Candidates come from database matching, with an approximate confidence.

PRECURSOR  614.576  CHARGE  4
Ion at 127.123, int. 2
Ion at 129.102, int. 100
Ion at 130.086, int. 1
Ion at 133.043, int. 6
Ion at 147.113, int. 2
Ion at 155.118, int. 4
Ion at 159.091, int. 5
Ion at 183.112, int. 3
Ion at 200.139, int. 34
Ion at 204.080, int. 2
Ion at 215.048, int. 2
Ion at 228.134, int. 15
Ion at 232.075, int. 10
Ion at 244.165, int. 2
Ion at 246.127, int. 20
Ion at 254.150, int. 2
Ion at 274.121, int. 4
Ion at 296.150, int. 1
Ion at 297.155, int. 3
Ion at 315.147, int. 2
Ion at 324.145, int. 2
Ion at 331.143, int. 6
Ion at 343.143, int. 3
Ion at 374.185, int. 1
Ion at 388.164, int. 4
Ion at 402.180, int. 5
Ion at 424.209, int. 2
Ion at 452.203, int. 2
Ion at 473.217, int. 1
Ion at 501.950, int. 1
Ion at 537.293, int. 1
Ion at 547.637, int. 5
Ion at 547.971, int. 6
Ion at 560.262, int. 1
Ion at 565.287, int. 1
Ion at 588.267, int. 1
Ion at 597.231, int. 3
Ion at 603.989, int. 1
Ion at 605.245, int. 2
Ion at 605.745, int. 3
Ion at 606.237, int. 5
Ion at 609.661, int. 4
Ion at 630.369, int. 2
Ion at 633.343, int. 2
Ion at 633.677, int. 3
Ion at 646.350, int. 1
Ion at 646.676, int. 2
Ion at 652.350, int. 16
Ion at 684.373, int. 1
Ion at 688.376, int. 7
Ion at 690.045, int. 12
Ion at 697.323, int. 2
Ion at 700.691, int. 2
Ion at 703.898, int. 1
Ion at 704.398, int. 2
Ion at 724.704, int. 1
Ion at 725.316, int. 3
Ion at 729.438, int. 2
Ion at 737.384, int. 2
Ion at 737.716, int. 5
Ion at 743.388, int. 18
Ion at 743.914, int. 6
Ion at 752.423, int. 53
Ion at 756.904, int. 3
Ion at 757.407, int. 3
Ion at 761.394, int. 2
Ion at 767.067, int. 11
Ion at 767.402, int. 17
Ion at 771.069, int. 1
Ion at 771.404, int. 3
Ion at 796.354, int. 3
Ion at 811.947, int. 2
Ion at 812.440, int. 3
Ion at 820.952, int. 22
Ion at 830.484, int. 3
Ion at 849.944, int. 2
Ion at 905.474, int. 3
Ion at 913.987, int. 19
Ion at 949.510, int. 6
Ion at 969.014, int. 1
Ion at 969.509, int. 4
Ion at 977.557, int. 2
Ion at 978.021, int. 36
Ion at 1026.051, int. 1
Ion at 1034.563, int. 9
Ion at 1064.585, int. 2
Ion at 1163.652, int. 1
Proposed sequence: [+57.0215]-VAC[+57.0215]IGAWHPSRVSFTVARAGQK (confidence 80%)
Annotated peaks:
129.102  a(1)
130.086  y(1)-17
133.043  C(cam) immonium
147.113  y(1)
159.091  W immonium
200.139  a(2)
204.080  AC[+57.0215]-28 internal
228.134  b(2)
232.075  AC[+57.0215] internal
246.127  C[+57.0215]I-28 internal
274.121  C[+57.0215]I internal
296.150  WH-28 internal
315.147  GAW internal
324.145  WH internal
331.143  C[+57.0215]IG internal
388.164  b(3)
402.180  AC[+57.0215]IG internal
452.203  GAWH internal
501.950  y(14)^3
547.637  y(15)^3
547.971  y(15)^3 iso1
609.661  y(16)^3
630.369  y(6)
633.343  y(17)^3
633.677  y(17)^3 iso1
652.350  y(18)^3
690.045  y(19)^3
703.898  y(13)^2
704.398  y(13)^2 iso1
729.438  y(7)
743.388  y(20)^3
743.914  y(14)-17^2
752.423  y(14)^2
767.067  y(21)^3
767.402  y(21)^3 iso1
811.947  y(15)-18^2
812.440  y(15)-17^2
820.952  y(15)^2
830.484  y(8)
905.474  y(16)-17^2
913.987  y(16)^2
949.510  y(17)^2
969.014  y(18)-18^2
969.509  y(18)-17^2
977.557  y(9)
978.021  y(18)^2
1026.051  y(19)-17^2
1034.563  y(19)^2
1064.585  y(10)
1163.652  y(11)

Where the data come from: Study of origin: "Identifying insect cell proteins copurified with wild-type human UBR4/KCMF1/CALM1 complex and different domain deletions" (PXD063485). The biological material was derived from Trichoplusia ni. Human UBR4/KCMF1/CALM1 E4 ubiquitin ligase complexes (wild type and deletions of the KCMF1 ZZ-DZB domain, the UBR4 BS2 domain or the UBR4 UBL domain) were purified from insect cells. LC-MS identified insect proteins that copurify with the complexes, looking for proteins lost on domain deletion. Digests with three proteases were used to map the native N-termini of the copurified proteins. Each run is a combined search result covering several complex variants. Recorded for this sample: strain: High Five cells; material: purified recombinant human UBR4/KCMF1/CALM1 complex with copurified insect proteins; extract: HisTrap affinity and size-exclusion purification. Protease for the digest: trypsin. Instrument: Orbitrap Exploris 480, HCD.